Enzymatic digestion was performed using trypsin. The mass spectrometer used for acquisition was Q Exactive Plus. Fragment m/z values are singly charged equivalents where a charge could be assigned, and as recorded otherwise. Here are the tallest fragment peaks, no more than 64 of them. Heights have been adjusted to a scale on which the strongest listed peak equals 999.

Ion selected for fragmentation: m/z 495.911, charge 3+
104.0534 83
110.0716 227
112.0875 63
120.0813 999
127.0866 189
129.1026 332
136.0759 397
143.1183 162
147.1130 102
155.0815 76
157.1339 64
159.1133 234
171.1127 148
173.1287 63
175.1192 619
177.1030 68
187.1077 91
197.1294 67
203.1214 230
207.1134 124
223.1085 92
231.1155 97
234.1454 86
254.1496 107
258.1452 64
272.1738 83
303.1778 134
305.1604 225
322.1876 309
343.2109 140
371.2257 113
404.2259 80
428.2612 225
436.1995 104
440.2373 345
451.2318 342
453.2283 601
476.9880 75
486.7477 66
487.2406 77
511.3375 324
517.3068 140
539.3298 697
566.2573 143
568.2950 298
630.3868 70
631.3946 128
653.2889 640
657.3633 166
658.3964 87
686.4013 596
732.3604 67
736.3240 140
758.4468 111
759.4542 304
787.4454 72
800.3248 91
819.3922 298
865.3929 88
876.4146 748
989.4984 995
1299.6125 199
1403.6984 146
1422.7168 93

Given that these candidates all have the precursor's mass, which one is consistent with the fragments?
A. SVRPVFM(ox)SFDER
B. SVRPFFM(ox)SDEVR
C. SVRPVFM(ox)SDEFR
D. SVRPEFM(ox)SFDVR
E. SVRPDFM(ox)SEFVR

Answer: C (SVRPVFM(ox)SDEFR).

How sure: very strong, 99%
Annotated peaks: imm. M 104.0534 | imm. R-17 112.0875 | imm. F 120.0813 | a(2) 159.1133 | y(1) 175.1192 | b(2) 187.1077 | y(2)-17 305.1604 | y(2) 322.1876 | b(3) 343.2109 | y(3) 451.2318 | a(5) 511.3375 | b(5) 539.3298 | y(4) 566.2573 | y(5) 653.2889 | b(6) 686.4013 | y(6)-64 736.3240 | y(6) 800.3248 | y(10) 1299.6125